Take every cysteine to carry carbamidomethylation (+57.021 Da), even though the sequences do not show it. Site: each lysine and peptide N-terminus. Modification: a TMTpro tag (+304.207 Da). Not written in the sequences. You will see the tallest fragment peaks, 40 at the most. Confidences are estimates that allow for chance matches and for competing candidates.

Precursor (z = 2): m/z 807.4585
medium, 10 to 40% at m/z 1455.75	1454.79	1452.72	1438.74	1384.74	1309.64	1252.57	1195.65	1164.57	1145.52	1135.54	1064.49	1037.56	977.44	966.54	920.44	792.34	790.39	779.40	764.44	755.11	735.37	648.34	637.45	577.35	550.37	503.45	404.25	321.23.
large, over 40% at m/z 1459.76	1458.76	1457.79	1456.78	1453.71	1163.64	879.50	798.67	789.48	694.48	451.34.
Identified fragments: 451.34 y(1); 550.37 y(2); 637.45 y(3); 694.48 y(4); 879.50 y(6); 966.54 y(7); 1037.56 y(8); 1195.65 y(10); 1252.57 y(11); 577.35 b(4); 648.34 b(5); 735.37 b(6); 792.34 b(7); 920.44 b(8); 977.44 b(9); 1064.49 b(10); 1163.64 b(11); 1145.52 b(11)-H2O; 764.44 a(7); 1135.54 a(11); 798.67 p-H2O^2+; 1164.57 b(11) isotope
Rank 1: GGGTASGQGSVK
Match probability: 99%
Mods: only the fixed ones | Matched intensity: 54% | Bonds covered: 10 of 11 | Protein match: Mediator of RNA polymerase II transcription subunit 13-like (MED13L, Q71F56) | Protein positions: 1062-1073 | Species: Homo sapiens | Observed mass: 1612.902 Da

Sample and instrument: The sample was taken from Homo sapiens. Proteolysis: trypsin. Instrument = Q Exactive HF; fragmentation = CID. Low-resolution MS/MS; allow 0.5 m/z on fragment masses.